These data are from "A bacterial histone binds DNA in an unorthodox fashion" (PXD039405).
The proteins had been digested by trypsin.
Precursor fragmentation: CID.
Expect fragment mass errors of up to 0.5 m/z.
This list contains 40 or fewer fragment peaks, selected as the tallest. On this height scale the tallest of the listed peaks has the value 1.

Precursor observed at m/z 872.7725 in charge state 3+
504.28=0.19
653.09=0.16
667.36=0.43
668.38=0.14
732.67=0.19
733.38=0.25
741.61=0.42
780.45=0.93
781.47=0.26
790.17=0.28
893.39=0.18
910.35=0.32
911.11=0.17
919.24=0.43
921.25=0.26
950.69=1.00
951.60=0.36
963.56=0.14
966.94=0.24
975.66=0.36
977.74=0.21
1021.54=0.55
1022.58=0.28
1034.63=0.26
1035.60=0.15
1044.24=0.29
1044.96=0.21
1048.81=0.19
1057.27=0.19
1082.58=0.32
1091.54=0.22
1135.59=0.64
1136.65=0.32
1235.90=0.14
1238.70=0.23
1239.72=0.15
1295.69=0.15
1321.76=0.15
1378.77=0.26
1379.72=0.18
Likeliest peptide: IAHLNGNQWGFGWNAGILYELDK, 99%
Modified residues: none
Calculated mass: 2615.2921 Da
Share of listed intensity explained: 74%
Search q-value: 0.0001
Source protein: Long-chain fatty acid transport protein (fadL, Q8XCN6)
Residues: 222-244
Taxon: Escherichia coli
Precursor neutral mass: 2615.296 Da
Peak labels:
504.28=0.19 y_4
653.09=0.16 ?
667.36=0.43 y_5
668.38=0.14 y_5 M+1
732.67=0.19 ?
733.38=0.25 ?
741.61=0.42 b_13 2+
780.45=0.93 y_6
781.47=0.26 y_6 M+1
790.17=0.28 ?
893.39=0.18 y_7
910.35=0.32 ?
911.11=0.17 ?
919.24=0.43 b_17 2+
921.25=0.26 ?
950.69=1.00 y_8
951.60=0.36 y_8 M+1
963.56=0.14 ?
966.94=0.24 ?
975.66=0.36 b_18 2+
977.74=0.21 ?
1021.54=0.55 y_9
1022.58=0.28 y_9 M+1
1034.63=0.26 y_18 2+ or b_9
1035.60=0.15 ?
1044.24=0.29 ?
1044.96=0.21 ?
1048.81=0.19 ?
1057.27=0.19 b_19 2+
1082.58=0.32 y_19-H2O 2+
1091.54=0.22 b_10 or y_19 2+
1135.59=0.64 y_10
1136.65=0.32 y_10 M+1
1235.90=0.14 b_22 2+
1238.70=0.23 b_11
1239.72=0.15 b_11 M+1
1295.69=0.15 b_12
1321.76=0.15 y_11
1378.77=0.26 y_12
1379.72=0.18 y_12 M+1